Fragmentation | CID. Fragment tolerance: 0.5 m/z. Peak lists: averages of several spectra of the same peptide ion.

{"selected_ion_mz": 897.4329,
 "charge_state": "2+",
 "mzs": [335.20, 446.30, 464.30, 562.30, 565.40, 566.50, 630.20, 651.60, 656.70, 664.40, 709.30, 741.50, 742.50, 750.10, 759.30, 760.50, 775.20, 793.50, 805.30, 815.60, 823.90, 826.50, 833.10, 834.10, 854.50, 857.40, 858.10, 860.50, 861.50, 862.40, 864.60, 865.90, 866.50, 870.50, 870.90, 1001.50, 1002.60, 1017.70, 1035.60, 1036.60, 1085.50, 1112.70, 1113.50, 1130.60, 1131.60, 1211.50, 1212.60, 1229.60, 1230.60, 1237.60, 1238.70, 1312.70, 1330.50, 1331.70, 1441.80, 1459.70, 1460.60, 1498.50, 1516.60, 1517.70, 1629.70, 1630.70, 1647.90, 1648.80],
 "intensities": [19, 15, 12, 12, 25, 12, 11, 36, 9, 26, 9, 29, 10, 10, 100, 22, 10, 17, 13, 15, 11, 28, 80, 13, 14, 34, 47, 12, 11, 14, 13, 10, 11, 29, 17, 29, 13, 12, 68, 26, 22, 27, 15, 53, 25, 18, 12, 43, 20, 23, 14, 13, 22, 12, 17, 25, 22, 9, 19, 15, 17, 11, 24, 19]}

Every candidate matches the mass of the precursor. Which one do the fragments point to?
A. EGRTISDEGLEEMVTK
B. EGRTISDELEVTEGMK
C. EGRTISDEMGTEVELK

B
Matches (b and y ions) = 6 for A, 17 for B and 7 for C.

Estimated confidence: firm
Peak annotations: 335.20: y3, 464.30: y4, 565.40: y5, 664.40: y6, 793.50: y7, 1035.60: y9, 1237.60: y11, 833.10: y15++, 759.30: b7, 1001.50: b9, 1130.60: b10, 1229.60: b11, 1459.70: b13, 1516.60: b14, 870.50: b8-H2O, 1312.70: b12-H2O, 1441.80: b13-H2O, 1629.70: b15-H2O, 1647.90: b15 or y15-NH3, 566.50: y5 isotope, 1002.60: b9 isotope, 1036.60: y9 isotope, 1131.60: b10 isotope, 1230.60: b11 isotope, 1238.70: y11 isotope, 1460.60: b13 isotope, 1517.70: b14 isotope, 1630.70: b15-H2O isotope